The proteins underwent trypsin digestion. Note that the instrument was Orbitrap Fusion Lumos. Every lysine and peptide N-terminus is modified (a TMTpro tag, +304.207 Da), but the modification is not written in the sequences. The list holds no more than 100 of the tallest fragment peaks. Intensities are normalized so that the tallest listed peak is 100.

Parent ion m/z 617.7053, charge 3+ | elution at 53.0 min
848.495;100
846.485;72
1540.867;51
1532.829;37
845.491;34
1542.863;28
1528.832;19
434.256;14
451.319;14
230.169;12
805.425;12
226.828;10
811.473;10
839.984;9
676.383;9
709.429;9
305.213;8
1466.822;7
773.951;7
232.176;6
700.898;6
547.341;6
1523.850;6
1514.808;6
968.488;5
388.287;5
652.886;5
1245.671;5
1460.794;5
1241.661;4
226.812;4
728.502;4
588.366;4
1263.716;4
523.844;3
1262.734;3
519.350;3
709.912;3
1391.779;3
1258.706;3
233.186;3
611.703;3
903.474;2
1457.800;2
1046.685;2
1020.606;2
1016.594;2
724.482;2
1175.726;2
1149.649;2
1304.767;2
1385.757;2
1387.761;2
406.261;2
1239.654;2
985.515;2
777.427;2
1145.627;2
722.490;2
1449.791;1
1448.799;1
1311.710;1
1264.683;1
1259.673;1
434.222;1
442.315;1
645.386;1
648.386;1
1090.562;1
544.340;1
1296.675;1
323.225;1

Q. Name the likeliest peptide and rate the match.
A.
  ELEEYKK | 0.99

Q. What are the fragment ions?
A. 451.319 y_1, 442.315 y_2^2, 1046.685 y_3, 523.844 y_3^2, 1175.726 y_4, 588.366 y_4^2, 1304.767 y_5, 652.886 y_5^2, 709.429 y_6^2, 434.256 b_1, 547.341 b_2, 676.383 b_3, 805.425 b_4, 968.488 b_5, 700.898 b_6^2, 406.261 a_1, 519.350 a_2, 648.386 a_3, 777.427 a_4, 611.703 parent-18^3, 305.213 intact tag

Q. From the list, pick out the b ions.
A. b1, b2, b3, b4, b5 and b6.